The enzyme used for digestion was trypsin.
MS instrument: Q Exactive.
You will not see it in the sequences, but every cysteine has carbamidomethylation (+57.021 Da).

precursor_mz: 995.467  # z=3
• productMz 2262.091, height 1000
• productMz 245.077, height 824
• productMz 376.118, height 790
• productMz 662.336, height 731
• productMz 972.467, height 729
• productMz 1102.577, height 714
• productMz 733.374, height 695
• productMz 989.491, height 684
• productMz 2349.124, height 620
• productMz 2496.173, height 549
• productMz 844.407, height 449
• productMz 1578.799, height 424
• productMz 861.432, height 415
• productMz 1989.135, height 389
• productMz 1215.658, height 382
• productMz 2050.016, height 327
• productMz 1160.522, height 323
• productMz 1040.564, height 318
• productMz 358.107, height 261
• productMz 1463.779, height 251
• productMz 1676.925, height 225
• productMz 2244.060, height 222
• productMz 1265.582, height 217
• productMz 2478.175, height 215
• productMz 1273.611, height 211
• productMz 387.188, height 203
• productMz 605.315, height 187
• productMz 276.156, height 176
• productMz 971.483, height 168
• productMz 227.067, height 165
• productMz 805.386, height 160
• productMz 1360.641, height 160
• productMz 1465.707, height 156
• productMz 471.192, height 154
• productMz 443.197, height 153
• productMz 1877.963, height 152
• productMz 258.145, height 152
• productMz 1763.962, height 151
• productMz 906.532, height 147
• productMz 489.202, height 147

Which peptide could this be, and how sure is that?
EDMIFSPDGDGNKDTFLIQQAGSLEEK
Assignment confidence: 99%

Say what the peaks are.
227.067 b2-H2O, 245.077 b2, 258.145 y2-H2O, 276.156 y2, 358.107 b3-H2O, 376.118 b3, 387.188 y3-H2O, 471.192 b4-H2O, 489.202 b4, 605.315 y5, 662.336 y6, 733.374 y7, 844.407 y8-NH3, 861.432 y8, 971.483 y9-H2O, 972.467 y9-NH3, 989.491 y9, 1102.577 y10, 1215.658 y11, 1463.779 y13, 1578.799 y14, 1877.963 y17, 2050.016 y19, 2262.091 y21, 2349.124 y22, 2478.175 y23-H2O, 2496.173 y23